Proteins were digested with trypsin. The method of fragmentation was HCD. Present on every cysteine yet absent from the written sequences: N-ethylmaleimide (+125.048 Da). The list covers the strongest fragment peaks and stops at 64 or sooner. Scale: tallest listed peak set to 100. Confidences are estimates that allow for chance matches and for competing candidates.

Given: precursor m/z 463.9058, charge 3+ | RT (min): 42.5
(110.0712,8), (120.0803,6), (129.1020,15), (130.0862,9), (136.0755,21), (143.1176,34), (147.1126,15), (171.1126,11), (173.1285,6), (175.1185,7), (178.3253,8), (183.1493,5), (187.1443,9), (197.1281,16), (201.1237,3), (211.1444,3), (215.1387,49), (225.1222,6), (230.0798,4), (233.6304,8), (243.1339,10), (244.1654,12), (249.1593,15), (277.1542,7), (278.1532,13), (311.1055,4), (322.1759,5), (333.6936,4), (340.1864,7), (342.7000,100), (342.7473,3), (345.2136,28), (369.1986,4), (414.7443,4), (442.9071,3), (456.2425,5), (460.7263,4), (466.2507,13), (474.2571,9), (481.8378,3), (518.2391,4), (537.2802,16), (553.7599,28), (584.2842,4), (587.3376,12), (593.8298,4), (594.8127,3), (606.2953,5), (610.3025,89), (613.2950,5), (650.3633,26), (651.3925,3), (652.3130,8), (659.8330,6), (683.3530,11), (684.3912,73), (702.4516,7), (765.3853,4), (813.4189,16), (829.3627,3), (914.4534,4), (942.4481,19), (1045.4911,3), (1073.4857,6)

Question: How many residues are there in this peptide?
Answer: Length: 12 residues.

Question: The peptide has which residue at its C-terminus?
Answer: Lysine [K].

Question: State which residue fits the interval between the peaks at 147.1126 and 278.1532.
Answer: Measured gap 131.0406 versus residue mass 131.0405: a match to methionine (M).

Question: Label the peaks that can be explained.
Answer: 147.1126 = y1 +K, 278.1532 = y2 +M, 460.7263 = y7^2+, 518.2391 = y8^2+ +D, 553.7599 = y9^2+ +A, 610.3025 = y10^2+ +L, 659.8330 = y11^2+ +V, 171.1126 = b2 +AV, 129.1020 = y1-H2O, 130.0862 = y1-NH3, 613.2950 = b11-H2O^2+, 143.1176 = a2

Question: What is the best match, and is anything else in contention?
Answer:
1. AVLADRDLEEMK (prob. 99%)

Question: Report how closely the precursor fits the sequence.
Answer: Since the calculated m/z is 463.9063, the error works out to -1.0 ppm.

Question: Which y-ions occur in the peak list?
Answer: y1, y2, y7, y8, y9, y10 and y11.

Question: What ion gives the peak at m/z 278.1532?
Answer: m/z 278.1532: y2, the last 2 residues (MK), charge 1+.

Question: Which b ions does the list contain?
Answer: b2.